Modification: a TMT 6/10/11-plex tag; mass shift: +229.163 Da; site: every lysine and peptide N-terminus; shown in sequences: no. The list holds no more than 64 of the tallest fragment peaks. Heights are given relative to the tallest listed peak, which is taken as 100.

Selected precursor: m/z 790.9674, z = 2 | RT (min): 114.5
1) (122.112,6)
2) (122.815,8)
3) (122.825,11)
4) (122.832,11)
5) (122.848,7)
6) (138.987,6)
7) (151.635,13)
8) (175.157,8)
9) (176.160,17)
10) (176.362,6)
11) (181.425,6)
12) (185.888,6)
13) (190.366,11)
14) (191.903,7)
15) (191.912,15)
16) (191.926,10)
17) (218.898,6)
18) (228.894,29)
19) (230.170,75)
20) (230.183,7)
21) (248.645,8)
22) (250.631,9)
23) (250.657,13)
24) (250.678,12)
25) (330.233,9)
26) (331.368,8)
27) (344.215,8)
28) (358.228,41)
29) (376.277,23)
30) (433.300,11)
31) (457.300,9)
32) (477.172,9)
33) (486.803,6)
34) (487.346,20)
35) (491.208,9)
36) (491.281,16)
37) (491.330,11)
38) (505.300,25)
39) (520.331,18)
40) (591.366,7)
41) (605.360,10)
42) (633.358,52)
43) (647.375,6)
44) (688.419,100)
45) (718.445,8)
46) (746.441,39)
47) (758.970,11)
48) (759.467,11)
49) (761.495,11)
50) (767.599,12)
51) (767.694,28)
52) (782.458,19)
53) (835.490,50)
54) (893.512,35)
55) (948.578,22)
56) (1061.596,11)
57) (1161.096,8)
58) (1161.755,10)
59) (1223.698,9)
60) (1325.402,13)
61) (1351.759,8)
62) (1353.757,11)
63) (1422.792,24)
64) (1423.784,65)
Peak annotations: {"cleaved tag": 230.170, "a1": 330.233, "b1": 358.228, "y1": 376.277, "y2": 433.300, "b2": 505.300, "y3": 520.331, "y4": 591.366, "a3": 605.360, "b3": 633.358, "y5": 688.419, "a4": 718.445, "b4": 746.441, "prec-NH3++": 782.458, "y6": 835.490, "b5": 893.512, "y7": 948.578, "b7": 1061.596, "y9": 1223.698}
Putative peptide: QFQIFPASGK
Confidence: confident, 99%
Other possibilities: none close
Modifications: only the fixed ones | Precursor mass error: +4.7 ppm | Matched intensity: 51% | Measured neutral mass: 1579.920 Da | Residues the ladder does not order: none

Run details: The biological source of the sample is Lacticaseibacillus rhamnosus. The sample: strain: BS-Pro-8 (KCTC 15876BP); material: bacterial vesicles (extracellular vesicles and cell-derived vesicles, pooled); method: TMT 6-plex, nano-LC C18, Orbitrap Exploris 480; tmt channels: extracellular vesicles and cell-derived vesicles. Peptides were generated by digestion with trypsin. Fragmentation was done with HCD.